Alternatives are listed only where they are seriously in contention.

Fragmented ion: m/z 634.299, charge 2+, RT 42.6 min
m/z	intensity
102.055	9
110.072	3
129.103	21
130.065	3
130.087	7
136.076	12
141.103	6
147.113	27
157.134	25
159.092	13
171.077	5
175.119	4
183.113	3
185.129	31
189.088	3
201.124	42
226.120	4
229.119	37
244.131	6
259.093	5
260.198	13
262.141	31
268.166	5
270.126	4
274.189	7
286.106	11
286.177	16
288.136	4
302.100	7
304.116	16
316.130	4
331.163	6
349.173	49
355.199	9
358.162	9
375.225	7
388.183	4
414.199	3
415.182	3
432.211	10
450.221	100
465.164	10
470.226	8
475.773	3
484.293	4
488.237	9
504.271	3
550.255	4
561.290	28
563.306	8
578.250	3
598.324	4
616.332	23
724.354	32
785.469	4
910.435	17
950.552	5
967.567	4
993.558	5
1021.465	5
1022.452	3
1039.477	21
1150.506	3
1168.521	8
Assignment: VEEWYGEDLK (secure, 99%)
Mods: none; Formula: C58H82N12O20; Protein: D-arabinono-1,4-lactone oxidase (ALO1, P54783); Position in protein: 482-491; Order not fixed by the main ion series: none
Fragment assignments: 147.11 y1+; 260.20 y2+; 375.23 y3+; 504.27 y4+; 561.29 y5+; 724.35 y6+; 910.44 y7+; 1039.48 y8+; 1168.52 y9+; 229.12 b2+; 358.16 b3+; 129.10 y1-H2O+; 130.09 y1-NH3+; 1021.47 y8-H2O+; 1022.45 y8-NH3+; 1150.51 y9-H2O+; 201.12 a2+; 302.10 int GED; 415.18 int GEDL; 465.16 int YGED; 102.06 E immonium; 136.08 Y immonium; 159.09 W immonium

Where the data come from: In terms of species, the sample is from Saccharomyces cerevisiae. Sample details: material: mitochondria; genotype: fmp40 deletion; method: Orbitrap Exploris 480, DDA positive mode. Digestion protease: trypsin. Fragmentation was carried out by HCD.